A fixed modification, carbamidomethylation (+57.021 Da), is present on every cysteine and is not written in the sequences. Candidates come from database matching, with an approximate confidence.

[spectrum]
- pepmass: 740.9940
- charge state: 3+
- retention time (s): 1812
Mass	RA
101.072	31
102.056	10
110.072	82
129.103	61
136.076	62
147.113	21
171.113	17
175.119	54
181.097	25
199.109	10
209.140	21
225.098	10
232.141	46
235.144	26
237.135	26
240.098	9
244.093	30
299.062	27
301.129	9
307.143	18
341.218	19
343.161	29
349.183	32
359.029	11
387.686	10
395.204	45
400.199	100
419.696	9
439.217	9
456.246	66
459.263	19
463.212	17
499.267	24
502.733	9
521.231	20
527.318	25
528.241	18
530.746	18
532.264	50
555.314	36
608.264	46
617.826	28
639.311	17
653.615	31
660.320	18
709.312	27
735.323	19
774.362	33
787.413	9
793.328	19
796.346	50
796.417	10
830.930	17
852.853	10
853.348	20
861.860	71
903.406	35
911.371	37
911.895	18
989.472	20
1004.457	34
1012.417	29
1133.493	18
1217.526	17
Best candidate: VYHVHSDSYETENQHYGR (prob. 99%)
Modifications: none
Theoretical neutral mass: 2219.9621 Da
Matched intensity: 56%
Bonds covered: 15 of 17
Protein: Inositol polyphosphate multikinase (IPMK, Q8NFU5)
Protein positions: 183-200
Organism: Homo sapiens
Observed mass: 2219.960 Da
Matched peaks:
101.072	Q immonium
102.056	E immonium
110.072	H immonium
136.076	Y immonium
175.119	y1
209.140	int. HV-28
225.098	int. HS
232.141	y2
235.144	a2
237.135	int. HV
244.093	int. EN
301.129	int. YH
387.686	y6^2
395.204	y3
400.199	b3
419.696	b7^2
463.212	b8^2
499.267	b4
502.733	y8^2
532.264	y4
653.615	y16^3
660.320	y5
735.323	precursor-17^3
774.362	y6
793.328	y13^2
852.853	y14-18^2
853.348	y14-17^2
861.860	y14^2
903.406	y7
1004.457	y8
1133.493	y9
1217.526	b10

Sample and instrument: In terms of species, the sample is from Homo sapiens. Sample conditions: material: bladder tissue; method: LC-MS/MS, Q Exactive HF. The proteins had been digested by trypsin. Precursors were fragmented using HCD.